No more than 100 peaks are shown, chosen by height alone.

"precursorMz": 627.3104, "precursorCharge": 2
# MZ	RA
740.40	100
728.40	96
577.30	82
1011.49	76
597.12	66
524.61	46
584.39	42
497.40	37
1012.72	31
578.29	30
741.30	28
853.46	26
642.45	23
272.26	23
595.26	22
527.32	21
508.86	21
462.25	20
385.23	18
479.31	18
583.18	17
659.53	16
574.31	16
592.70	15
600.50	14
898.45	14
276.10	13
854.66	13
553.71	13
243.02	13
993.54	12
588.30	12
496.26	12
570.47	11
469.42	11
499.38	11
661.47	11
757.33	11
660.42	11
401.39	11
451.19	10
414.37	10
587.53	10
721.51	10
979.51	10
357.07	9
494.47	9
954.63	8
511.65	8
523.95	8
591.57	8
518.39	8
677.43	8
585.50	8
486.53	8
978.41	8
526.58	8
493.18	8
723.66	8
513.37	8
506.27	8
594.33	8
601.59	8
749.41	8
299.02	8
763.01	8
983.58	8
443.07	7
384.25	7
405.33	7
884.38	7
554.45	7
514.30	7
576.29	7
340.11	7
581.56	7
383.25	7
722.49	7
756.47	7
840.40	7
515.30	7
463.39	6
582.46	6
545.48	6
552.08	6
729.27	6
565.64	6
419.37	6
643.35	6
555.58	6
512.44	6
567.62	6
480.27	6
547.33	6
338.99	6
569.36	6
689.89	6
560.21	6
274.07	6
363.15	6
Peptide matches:
  AK[Carbamyl]GTLYDGETR [90%]
Mods: carbamylation on K2 | Theoretical neutral mass: 1252.6048 Da | Explained intensity: 35% | Backbone bonds with an ion: 8 of 10 | Order taken from the database: A1-K2, T10-R11
Fragment matches: 272.26: a3; 276.10: y2; 383.25: b4-H2O; 384.25: b4-NH3; 401.39: b4; 405.33: y3; 462.25: y4; 463.39: y4 iso1; 496.26: b5-H2O; 497.40: y9-H2O^2+ or b5-NH3; 506.27: y9^2+; 577.30: y5; 578.29: y5 iso1; 677.43: b6; 740.40: y6; 741.30: y6 iso1; 853.46: y7; 954.63: y8; 978.41: b9; 993.54: y9-H2O; 1011.49: y9

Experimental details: Organisms in this study: Triticum aestivum and [Pennisetum] glaucum subsp. monodii. SDS/phenol protein extraction, SDS-PAGE pre-fractionation, in-gel trypsin digestion; 1 µg peptides on EASY-Spray C18 50 cm column, 90 min gradient, nESI-MS/MS on LTQ Orbitrap Elite, top-20 CID data-dependent acquisition; NSAF label-free quantification. Enzymatic digestion was performed using trypsin. MS instrument: LTQ Orbitrap Elite | fragmentation: CID. Fragment tolerance: 0.5 m/z.